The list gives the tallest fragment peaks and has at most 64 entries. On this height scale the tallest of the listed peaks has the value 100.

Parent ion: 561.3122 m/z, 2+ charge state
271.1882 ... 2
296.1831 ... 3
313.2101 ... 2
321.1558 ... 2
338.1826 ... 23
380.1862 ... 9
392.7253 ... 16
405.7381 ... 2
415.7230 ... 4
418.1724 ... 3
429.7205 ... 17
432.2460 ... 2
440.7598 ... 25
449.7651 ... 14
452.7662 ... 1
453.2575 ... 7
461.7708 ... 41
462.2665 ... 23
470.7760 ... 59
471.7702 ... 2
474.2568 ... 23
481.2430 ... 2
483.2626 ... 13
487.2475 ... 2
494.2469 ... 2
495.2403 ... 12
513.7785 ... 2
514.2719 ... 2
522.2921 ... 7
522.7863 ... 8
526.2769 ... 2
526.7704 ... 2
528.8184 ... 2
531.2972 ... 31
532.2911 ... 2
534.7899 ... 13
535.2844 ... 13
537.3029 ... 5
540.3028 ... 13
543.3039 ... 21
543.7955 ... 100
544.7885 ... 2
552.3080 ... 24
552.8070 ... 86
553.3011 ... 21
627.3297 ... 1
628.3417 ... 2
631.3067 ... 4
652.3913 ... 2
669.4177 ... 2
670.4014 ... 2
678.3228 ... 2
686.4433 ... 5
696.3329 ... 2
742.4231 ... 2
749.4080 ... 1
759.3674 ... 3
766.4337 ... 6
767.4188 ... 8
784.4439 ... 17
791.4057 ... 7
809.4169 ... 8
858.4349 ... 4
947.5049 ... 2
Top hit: RRISGVDRY
Certainty: 0.99
Modifications: none
Calculated monoisotopic mass: 1120.6101 Da
Share of listed intensity explained: 38%
Bond coverage: 6 of 8
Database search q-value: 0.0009
Measured neutral mass: 1120.610 Da
Matched peaks:
b2-NH3+ 296.18
b2+ 313.21
y2-NH3+ 321.16
y2+ 338.18
b7++ 392.73
b8-H2O++ 461.77
b8-NH3++ 462.27
b8++ 470.78
y8-H2O++ 474.26
y8++ 483.26
parent-H2O++ 552.31
b6-NH3+ 652.39
b6+ 669.42
y6-H2O+ 678.32
y6+ 696.33
b7-H2O+ 766.43
b7-NH3+ 767.42
b7+ 784.44
y7-H2O+ 791.41
y7+ 809.42
y8-H2O+ 947.50
Probable co-eluting peptide: ARHEHQVML [z=2] - b4+ 494.25, y5+ 627.33, b5+ 631.31, b6+ 759.37, b7+ 858.43

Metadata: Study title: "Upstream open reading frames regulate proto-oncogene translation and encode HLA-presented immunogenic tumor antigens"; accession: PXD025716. The biological source of the sample is Homo sapiens. Sample details: material: CD34-enriched hematopoietic progenitor cells from mobilized blood; clinical group: benign (no hematological malignancy); extract: HLA class I peptides (W6/32 immunoaffinity); method: nano-LC-MS/MS, Orbitrap Fusion Lumos, CID, positive. These are peptides measured without any protease digest. Precursor fragmentation: CID.